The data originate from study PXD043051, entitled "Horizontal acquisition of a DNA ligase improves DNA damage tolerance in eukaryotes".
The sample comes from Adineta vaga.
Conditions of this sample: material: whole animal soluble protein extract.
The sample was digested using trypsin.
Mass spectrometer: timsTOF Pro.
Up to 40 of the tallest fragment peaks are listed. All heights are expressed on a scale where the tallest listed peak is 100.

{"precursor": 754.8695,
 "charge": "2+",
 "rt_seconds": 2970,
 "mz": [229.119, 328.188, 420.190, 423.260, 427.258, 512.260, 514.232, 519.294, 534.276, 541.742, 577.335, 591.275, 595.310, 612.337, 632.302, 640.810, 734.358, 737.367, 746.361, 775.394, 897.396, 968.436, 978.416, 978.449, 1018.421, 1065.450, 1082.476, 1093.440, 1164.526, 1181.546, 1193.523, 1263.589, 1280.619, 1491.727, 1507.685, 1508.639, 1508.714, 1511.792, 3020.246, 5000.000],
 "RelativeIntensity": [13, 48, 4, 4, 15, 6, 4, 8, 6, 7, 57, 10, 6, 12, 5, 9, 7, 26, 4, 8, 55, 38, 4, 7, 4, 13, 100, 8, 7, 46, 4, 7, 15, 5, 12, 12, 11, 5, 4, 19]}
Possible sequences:
* DIVVNAC[+57.0215]C[+57.0215]PGYIK	0.99
Modifications: carbamidomethylation on C7 and carbamidomethylation on C8 | Elemental formula: C65H105N17O20S2 | Monoisotopic mass: 1507.7163 Da | Cleavages seen: 8 of 12 | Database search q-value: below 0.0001 | Observed mass: 1507.724 Da
Peak assignments: 229.119 = b2; 328.188 = b3; 423.260 = y3; 427.258 = b4; 541.742 = y9(2+); 577.335 = y5; 591.275 = y10(2+); 595.310 = b6-NH3; 612.337 = b6; 632.302 = y11-NH3(2+); 640.810 = y11(2+); 737.367 = y6; 897.396 = y7; 968.436 = y8; 1065.450 = y9-NH3; 1082.476 = y9; 1164.526 = y10-NH3; 1181.546 = y10; 1263.589 = y11-NH3; 1280.619 = y11